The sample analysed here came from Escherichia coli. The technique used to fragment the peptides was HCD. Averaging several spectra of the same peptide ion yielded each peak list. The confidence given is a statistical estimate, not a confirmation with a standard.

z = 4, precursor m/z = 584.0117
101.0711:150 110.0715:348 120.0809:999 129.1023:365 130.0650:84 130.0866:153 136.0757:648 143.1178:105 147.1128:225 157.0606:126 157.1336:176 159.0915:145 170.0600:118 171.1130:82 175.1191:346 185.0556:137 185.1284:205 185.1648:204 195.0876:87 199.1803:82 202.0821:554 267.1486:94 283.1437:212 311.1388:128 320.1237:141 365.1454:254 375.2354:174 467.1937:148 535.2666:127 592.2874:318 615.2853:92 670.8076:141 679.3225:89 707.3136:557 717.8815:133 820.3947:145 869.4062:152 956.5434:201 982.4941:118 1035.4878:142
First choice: SNYFFDTTQGHSQIN[+0.9840]GC[+57.0215]TVR
Confidence: secure
PTMs: deamidation on N15 and carbamidomethylation on C17
Theoretical neutral mass: 2332.0179 Da
Explained intensity: 65%
From protein: Tryptophanase (tnaA, P0A853)
Location: 132-151
Organism: Escherichia coli
Order not fixed by the main ion series: S1-N2, F4-T8, G10-H11, S12-Q13, T18-V19
Matched peaks: 175.1191 y1+, 375.2354 y3+, 535.2666 y4+, 592.2874 y5+, 707.3136 y6+, 820.3947 y7+, 1035.4878 y9+, 615.2853 y11++, 679.3225 y12++, 202.0821 b2+, 365.1454 b3+, 670.8076 y12-NH3++, 185.0556 b2-NH3+, 195.0876 int. GH, 283.1437 int. YF-CO, 311.1388 int. YF, 101.0711 Imm-Q, 110.0715 Imm-H, 120.0809 Imm-F, 136.0757 Imm-Y